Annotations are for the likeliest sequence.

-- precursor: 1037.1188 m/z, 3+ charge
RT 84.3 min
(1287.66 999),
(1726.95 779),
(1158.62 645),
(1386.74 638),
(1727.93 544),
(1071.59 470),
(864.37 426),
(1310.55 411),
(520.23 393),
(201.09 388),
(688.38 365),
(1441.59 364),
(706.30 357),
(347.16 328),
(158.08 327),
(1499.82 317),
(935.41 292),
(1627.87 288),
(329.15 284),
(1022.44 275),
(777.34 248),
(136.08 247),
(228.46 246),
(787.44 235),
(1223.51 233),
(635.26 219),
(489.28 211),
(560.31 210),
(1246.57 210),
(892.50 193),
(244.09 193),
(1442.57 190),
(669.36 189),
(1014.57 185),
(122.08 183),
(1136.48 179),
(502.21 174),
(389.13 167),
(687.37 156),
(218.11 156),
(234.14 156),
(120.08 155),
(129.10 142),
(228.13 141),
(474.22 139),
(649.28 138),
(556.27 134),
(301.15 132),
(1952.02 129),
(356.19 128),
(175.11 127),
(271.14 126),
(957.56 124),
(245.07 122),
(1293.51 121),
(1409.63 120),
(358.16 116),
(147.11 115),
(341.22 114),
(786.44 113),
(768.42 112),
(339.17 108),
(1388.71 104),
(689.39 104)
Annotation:
147.11	y1
234.14	y2
520.23	y5
635.26	y6
706.30	y7
777.34	y8
864.37	y9
935.41	y10
1022.44	y11
1136.48	y12
1223.51	y13
1310.55	y14
1441.59	y15
389.13	b4
502.21	b5
649.28	b6
129.10	y1-H2O
1293.51	y14-NH3
474.22	a5
244.09	internal-AN(+0.98)G
301.15	internal-ASAA
358.16	internal-DEL
120.08	immonium F
Peptide: GSDELFSTCVTNGPFIMSSNSASAAN(+0.98)GNDSK
How sure: firm
Alternative assignments: n/a
Elemental formula: C127H197N35O52S2
Bond coverage: 16 of 30
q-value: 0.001
Organism: Homo sapiens
Measured neutral mass: 3108.335 Da
Order not fixed by the main ion series: G1-E4, S7-I16, G27-D29

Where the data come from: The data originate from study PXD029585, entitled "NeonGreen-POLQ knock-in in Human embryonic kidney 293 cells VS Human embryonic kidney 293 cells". Sampled organism(s): Homo sapiens. Sample details: strain: HEK-293T; material: nuclear extract; extract: mNeonGreen-Trap immunoprecipitation. Proteins were digested with trypsin. Data were collected with HCD fragmentation on Orbitrap Exploris 480.